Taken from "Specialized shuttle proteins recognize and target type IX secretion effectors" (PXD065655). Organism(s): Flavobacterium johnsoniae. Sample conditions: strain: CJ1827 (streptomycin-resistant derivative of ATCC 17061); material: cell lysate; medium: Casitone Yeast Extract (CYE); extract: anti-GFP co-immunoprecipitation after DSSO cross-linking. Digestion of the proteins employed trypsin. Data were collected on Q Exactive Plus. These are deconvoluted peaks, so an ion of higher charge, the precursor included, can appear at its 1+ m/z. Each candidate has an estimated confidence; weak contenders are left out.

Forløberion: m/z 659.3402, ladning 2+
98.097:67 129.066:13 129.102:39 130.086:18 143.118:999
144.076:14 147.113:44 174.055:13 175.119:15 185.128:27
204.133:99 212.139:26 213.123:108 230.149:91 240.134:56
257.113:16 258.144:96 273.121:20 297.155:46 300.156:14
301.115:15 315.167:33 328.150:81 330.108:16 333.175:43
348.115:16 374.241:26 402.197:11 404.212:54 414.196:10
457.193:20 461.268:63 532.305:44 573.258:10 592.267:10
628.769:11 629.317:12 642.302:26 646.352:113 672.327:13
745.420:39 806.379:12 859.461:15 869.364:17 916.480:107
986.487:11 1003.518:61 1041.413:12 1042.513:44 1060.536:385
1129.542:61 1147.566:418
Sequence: (cam)-ISGSGNVNASNLK (moderate, 70%)
Explained peaks: y1-18 = 129.10; y1-17 = 130.09; a1 = 143.12; y1 = 147.11; a2 = 230.15; b2-18 = 240.13; b2 = 258.14; internal NAS = 273.12; b3-18 = 297.16; b3 = 315.17; y3 = 374.24; b4 = 402.20; y4 = 461.27; y5 = 532.31; b6 = 573.26; y6-17 = 629.32; y6 = 646.35; b7 = 672.33; y7 = 745.42; y8 = 859.46; y9 = 916.48; y10-17 = 986.49; y10 = 1003.52; y11-18 = 1042.51; y11 = 1060.54; y12-18 = 1129.54; y12 = 1147.57